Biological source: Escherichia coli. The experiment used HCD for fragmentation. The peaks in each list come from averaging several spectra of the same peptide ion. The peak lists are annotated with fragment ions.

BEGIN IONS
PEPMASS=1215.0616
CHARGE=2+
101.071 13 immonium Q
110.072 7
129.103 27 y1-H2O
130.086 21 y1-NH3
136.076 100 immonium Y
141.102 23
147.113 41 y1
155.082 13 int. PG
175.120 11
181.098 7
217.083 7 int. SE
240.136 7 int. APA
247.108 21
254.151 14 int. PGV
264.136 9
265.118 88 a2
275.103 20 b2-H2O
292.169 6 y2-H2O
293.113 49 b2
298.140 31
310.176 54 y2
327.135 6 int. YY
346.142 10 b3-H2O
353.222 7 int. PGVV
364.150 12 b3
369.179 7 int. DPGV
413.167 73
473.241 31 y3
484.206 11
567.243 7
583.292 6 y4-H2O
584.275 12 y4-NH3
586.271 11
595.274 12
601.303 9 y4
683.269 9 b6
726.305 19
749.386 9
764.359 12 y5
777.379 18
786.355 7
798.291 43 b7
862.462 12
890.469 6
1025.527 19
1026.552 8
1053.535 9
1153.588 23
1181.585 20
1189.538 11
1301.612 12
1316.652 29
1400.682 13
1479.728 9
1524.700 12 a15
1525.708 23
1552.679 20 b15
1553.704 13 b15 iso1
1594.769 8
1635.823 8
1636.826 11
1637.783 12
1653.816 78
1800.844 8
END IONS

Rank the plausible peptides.
EYAPAEDPGVVSVSEIYQYYK with a sodium ion in place of a proton (+21.982 Da); the site is not settled
Reliability: 99%